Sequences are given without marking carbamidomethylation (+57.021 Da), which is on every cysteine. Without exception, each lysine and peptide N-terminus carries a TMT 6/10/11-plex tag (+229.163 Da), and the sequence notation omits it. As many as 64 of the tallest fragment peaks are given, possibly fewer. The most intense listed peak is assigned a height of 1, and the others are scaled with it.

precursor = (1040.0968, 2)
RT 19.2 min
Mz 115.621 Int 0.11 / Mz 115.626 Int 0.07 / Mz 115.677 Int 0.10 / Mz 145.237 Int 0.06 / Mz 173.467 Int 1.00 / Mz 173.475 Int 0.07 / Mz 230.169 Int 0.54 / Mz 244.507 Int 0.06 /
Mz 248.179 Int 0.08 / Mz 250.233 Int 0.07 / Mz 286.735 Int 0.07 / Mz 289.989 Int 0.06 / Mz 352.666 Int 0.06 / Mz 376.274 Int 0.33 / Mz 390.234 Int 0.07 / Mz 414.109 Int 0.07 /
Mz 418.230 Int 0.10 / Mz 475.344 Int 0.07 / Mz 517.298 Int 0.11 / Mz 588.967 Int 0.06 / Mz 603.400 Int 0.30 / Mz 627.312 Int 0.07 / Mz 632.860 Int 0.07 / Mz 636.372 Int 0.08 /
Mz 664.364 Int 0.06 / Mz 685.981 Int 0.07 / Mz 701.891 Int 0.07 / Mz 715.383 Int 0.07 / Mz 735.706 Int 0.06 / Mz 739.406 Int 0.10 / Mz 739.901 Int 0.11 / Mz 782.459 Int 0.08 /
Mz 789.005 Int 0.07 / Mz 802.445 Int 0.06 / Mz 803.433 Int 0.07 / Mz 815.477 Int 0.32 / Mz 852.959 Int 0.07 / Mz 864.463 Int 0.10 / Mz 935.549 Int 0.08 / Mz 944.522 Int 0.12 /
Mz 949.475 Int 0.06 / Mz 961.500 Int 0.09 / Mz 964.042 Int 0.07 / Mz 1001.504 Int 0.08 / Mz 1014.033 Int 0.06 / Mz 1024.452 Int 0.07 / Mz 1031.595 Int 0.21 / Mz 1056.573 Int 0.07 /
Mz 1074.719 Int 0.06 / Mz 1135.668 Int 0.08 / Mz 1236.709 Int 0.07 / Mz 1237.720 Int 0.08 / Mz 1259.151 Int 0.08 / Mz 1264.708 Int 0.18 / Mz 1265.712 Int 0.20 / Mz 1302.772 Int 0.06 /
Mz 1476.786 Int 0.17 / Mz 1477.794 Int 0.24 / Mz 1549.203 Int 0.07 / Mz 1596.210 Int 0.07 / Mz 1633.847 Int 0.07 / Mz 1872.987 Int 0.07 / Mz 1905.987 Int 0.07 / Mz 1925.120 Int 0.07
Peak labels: y1 at 376.274, y2 at 475.344, y4 at 603.400, y6 at 815.477, y7 at 944.522, b2 at 418.230, b3 at 517.298, b4 at 664.364, b6 at 1135.668, b7 at 1264.708, b7(2+) at 632.860, b9 at 1476.786, a2 at 390.234, a4 at 636.372, a7 at 1236.709, tag ion at 230.169, a7 M+1 at 1237.720, b7 M+1 at 1265.712, b9 M+1 at 1477.794
First choice: GMVFNKEPDGAVK
Estimated confidence: 99%
Formula: C85[13C]12H158N19[15N]3O25S; Matched intensity: 42%; Backbone bonds with an ion: 8 of 12; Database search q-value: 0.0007; Protein's organism: Chaetomium thermophilum; Neutral mass: 2078.179 Da; Residues whose order the peaks leave open: G1-M2, N5-K6, P8-D9, G10-A11

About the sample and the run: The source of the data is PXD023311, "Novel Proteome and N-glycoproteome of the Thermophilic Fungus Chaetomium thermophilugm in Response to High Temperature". Source species: Thermochaetoides thermophila. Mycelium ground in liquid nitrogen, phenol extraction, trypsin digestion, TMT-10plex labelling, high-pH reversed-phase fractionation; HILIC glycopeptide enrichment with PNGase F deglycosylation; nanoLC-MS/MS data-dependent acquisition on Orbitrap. Conditions of this sample: strain: CGMCC 3.17990; material: mycelium; medium: CCM medium; time: 3 days growth; temperature: 30, 50 and 55 °C mixed in one TMT set; fraction: 10. Protease used: trypsin. The fragmentation method was HCD, and the measurements were made on Q Exactive Plus.